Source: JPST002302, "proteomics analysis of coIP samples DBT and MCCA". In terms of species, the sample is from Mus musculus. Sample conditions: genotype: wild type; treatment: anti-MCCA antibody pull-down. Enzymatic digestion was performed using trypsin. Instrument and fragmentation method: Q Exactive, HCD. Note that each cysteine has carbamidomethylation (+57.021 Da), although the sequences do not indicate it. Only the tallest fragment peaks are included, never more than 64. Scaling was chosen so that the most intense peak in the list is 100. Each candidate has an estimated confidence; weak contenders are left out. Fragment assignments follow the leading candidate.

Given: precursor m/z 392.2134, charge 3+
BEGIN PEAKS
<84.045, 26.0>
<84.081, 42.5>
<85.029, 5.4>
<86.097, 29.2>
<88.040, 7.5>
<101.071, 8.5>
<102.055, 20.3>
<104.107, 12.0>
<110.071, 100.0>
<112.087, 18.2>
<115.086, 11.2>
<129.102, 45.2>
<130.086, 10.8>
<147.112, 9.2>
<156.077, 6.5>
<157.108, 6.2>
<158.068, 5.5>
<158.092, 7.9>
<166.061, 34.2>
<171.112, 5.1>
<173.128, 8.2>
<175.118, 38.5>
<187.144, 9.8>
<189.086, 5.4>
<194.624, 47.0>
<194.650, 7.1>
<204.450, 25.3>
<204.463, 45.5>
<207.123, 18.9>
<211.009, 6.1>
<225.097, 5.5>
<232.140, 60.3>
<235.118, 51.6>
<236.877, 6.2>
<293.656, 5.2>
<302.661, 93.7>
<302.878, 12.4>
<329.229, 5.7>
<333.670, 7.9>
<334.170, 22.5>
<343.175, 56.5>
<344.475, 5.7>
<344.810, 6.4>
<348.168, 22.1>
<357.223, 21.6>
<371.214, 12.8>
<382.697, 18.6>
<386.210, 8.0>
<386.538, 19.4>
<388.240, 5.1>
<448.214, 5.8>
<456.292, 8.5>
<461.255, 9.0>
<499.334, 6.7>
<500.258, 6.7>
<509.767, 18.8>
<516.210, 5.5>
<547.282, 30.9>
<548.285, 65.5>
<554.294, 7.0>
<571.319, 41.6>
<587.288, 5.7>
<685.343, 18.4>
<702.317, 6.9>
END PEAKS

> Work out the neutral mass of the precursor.
It comes to 1173.618 Da, via (m/z − 1.00728) × 3.

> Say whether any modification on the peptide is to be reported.
Nope.

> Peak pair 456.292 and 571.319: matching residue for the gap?
The gap comes to 115.027. The residue that fits is aspartate (D), residue mass 115.027.

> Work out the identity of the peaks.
{"302.661": "y5 2+", "194.624": "y3 2+", "571.319": "b5", "175.118": "y1", "84.045": "immonium E-H2O", "357.223": "b3", "102.055": "immonium E", "386.538": "precursor-NH3 3+", "509.767": "y9 2+", "112.087": "immonium R-NH3", "371.214": "y3-NH3", "456.292": "b4", "386.210": "precursor-H2O 3+", "158.092": "y1-NH3", "88.040": "immonium D", "554.294": "b5-NH3", "702.317": "y6-NH3", "500.258": "y4-NH3", "157.108": "y1-H2O", "587.288": "y5-NH3", "329.229": "a3", "293.656": "y5-H2O 2+", "388.240": "y3"}

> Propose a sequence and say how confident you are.
* RTVVDSEGRR	0.99